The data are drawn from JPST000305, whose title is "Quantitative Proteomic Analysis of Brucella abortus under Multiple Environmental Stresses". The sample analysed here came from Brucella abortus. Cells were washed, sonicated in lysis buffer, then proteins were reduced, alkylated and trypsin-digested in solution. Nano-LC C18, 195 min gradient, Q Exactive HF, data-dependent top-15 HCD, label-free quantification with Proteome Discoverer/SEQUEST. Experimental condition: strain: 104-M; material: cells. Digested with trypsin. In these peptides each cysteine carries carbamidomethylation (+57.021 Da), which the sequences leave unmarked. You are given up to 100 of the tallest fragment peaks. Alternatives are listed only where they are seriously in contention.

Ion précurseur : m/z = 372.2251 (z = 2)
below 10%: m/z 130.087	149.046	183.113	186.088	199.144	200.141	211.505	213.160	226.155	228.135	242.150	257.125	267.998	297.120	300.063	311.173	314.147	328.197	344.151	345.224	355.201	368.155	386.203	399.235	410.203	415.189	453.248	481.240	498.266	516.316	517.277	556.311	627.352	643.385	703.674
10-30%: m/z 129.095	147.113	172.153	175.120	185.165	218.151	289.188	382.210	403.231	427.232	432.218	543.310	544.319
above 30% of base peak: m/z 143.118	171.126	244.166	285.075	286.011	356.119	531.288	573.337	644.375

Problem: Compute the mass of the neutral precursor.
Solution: Take the m/z, subtract 1.00728, multiply what remains by 2, and you get 742.436 Da.

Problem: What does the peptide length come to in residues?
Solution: 8 residues.

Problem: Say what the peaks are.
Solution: 147.113 = y1 +K; 218.151 = y2 +A; 289.188 = y3 +A; 403.231 = y4 +N; 516.316 = y5 +L; 573.337 = y6 +G; 644.375 = y7 +A; 228.135 = b3 +VAG; 130.087 = y1-NH3; 386.203 = y4-NH3; 556.311 = y6-NH3; 627.352 = y7-NH3; 143.118 = a2; 200.141 = a3; 242.150 = int AGL; 257.125 = int NAA

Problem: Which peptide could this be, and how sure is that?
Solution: VAGLNAAK - very high

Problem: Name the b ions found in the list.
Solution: b3.

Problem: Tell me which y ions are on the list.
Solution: y1, y2, y3, y4, y5, y6 and y7.

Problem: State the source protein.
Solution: Transketolase (tkt, Q57BF3), residues 295 to 302.

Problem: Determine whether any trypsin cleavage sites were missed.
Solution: No.